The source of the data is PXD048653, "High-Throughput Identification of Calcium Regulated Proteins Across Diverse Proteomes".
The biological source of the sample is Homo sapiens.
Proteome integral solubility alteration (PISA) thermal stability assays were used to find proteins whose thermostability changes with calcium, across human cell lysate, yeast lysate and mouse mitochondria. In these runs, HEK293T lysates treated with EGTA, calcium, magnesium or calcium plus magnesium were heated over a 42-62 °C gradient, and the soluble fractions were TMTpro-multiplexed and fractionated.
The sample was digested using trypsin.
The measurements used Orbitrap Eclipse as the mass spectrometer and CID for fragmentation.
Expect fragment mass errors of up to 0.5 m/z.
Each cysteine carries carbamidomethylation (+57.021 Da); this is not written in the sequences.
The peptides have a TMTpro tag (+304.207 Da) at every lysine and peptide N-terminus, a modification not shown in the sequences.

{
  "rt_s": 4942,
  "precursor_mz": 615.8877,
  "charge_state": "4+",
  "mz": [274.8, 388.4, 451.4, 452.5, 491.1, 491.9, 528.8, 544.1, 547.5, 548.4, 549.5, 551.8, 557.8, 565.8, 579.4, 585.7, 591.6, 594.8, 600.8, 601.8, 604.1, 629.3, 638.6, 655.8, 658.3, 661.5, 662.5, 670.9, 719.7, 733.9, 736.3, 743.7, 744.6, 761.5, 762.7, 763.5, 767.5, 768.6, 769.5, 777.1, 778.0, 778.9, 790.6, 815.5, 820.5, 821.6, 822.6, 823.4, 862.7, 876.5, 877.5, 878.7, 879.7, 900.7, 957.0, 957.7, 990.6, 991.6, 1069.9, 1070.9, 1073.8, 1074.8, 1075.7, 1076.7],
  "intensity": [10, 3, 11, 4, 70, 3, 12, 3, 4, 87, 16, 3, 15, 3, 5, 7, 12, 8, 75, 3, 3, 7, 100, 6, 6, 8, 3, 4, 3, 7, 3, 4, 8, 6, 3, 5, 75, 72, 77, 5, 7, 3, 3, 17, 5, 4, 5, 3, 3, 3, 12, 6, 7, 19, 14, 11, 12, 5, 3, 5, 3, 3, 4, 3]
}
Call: KKWDLSELPK
Match probability: 0.99
PTMs: only the fixed ones | Calculated monoisotopic mass: 2459.5258 Da | Precursor mass error: -1.7 ppm | Cleavages seen: 7 of 9 | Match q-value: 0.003 | Protein match: Probable ATP-dependent RNA helicase DDX17 (DDX17, Q92841) | Location: 120-129 | Precursor neutral mass: 2459.522 Da
Fragment annotation:
451.4  y1
548.4  y2
274.8  y2++
661.5  y3
790.6  y4
877.5  y5
990.6  y6
862.7  y9++
528.8  b5+++
557.8  b6+++
900.7  b7++
600.8  b7+++
957.0  b8++
638.6  b8+++
549.5  y2 13C
662.5  y3 13C
991.6  y6 13C